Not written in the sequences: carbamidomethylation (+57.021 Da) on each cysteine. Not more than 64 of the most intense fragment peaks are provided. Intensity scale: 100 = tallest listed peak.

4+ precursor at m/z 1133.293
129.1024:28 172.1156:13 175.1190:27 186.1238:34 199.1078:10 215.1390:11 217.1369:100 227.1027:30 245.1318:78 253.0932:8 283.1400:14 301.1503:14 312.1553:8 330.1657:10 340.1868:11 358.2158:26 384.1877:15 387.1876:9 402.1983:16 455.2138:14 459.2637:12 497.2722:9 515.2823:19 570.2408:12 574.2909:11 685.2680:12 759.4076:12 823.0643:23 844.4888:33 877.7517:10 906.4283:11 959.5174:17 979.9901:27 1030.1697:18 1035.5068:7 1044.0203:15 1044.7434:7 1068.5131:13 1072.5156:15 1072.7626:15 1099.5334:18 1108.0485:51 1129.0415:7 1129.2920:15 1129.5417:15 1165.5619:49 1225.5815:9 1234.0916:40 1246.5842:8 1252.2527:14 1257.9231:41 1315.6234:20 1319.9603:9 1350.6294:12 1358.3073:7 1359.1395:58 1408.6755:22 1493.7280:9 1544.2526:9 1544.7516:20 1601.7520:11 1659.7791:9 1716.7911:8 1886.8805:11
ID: MILTDGKPEIDDDTGLVSYHDQQGNAMQINRDDVSQIIER
Match probability: 99%
Molecular formula: C189H305N55O70S2 | Calculated mass: 4529.1439 Da | Share of listed intensity explained: 81% | Source protein: Uncharacterized lipoprotein YgdR (ygdR, P65296) | Residues: 33-72 | Species: Escherichia coli | Precursor neutral mass: 4529.143 Da
Peak identities: 175.1190 (y1), 186.1238 (int(GK)), 199.1078 (int(PE-CO)), 215.1390 (int(LT)), 217.1369 (a2), 227.1027 (int(PE)), 245.1318 (b2), 253.0932 (int(HD)), 301.1503 (int(DGK)), 312.1553 (int(LTD-H2O)), 330.1657 (int(LTD)), 340.1868 (int(PEI)), 358.2158 (b3), 387.1876 (int(LTDG)), 402.1983 (int(TDGK)), 455.2138 (int(PEID)), 459.2637 (b4), 570.2408 (int(PEIDD)), 574.2909 (b5), 685.2680 (int(PEIDDD)), 759.4076 (b7), 823.0643 (y21+++), 844.4888 (y7), 906.4283 (y23+++), 959.5174 (y8), 979.9901 (y17++), 1035.5068 (y18-NH3++), 1044.0203 (y18++), 1099.5334 (y19-NH3++), 1108.0485 (y19++), 1129.0415 (p-NH3++++), 1129.2920 (p-NH3++++ isotope), 1129.5417 (p-NH3++++ 2nd isotope), 1165.5619 (y20++), 1225.5815 (y32+++), 1234.0916 (y21++), 1257.9231 (y33+++), 1315.6234 (y22++), 1350.6294 (y23-NH3++), 1359.1395 (y23++), 1408.6755 (y24++), 1493.7280 (y26++), 1544.2526 (y27++), 1544.7516 (y27++ isotope), 1601.7520 (b15), 1716.7911 (y30++)

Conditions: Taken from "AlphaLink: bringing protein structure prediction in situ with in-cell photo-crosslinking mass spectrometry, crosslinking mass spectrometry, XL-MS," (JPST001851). Sample from Escherichia coli. The sample: run type: fraction series; strain: K12; material: cells; treatment: photo-leucine labelling and in-cell UV crosslinking; dose: 0.75 mM photo-leucine; time: 22 h growth; medium: M9 minimal medium with 0.2% glucose; extract: membrane fraction, crosslinked peptides enriched by SCX and SEC; fraction: SCX18_SEC6. The proteins were cleaved with trypsin. Spectra from Orbitrap Fusion Lumos.